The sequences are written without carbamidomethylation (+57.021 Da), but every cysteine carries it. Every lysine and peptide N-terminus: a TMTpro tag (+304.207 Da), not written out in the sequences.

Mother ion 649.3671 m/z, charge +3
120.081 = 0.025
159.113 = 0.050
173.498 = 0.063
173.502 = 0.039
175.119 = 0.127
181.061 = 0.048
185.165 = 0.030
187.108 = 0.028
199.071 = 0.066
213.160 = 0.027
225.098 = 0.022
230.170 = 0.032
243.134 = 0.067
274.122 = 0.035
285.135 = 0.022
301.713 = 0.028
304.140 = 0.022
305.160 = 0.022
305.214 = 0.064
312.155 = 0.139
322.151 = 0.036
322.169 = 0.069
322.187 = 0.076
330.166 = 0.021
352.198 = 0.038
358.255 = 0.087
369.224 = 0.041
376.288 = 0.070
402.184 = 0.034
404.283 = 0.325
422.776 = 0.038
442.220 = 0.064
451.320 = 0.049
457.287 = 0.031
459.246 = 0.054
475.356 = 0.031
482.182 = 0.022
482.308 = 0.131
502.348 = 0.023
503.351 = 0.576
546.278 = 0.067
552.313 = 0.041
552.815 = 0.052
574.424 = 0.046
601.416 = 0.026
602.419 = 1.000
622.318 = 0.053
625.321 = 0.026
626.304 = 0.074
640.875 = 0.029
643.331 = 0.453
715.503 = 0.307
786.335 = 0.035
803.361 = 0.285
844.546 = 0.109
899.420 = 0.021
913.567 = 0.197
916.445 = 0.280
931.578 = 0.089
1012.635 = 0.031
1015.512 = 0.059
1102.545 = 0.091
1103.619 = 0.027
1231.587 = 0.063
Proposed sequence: VVVIESVLCPSHFR
Certainty: 99%
Molecular formula: C82[13C]7H145N21[15N]2O23S
Monoisotopic mass: 1945.0780 Da
Mass error: +0.8 ppm
Bond coverage: 13 of 13
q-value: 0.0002
From protein: Actin related protein 10 (Actr10, A0A8I6A8R4)
Location: 89-102
Measured neutral mass: 1945.079 Da
Order taken from the database: none
Peak assignments: imm F 120.08, int SV-CO 159.11, y1 175.12, int VI-CO 185.17, int SV 187.11, int VI 213.16, int SH 225.10, int IE 243.13, int LC 274.12, int HF 285.14, int PSH-H2O 304.14, y2-NH3 305.16, intact tag 305.21, int IES-H2O 312.16, int PSH 322.15, y5++ 322.17, y2 322.19, int IES 330.17, a1 376.29, y6++ 402.18, b1 404.28, y3-NH3 442.22, y3 459.25, a2 475.36, int CPSH 482.18, b2 503.35, y4 546.28, a3 574.42, b3 602.42, y5-H2O 625.32, y5-NH3 626.30, y5 643.33, b4 715.50, y6-NH3 786.34, y6 803.36, b5 844.55, y7-NH3 899.42, b6-H2O 913.57, y7 916.45, b6 931.58, b7-H2O 1012.64, y8 1015.51, y9 1102.55, y10 1231.59

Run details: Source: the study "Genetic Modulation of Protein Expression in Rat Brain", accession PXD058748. In terms of species, the sample is from Rattus norvegicus. The sample: material: whole brain. enzyme=trypsin. How were the spectra acquired? On Orbitrap Fusion, using HCD.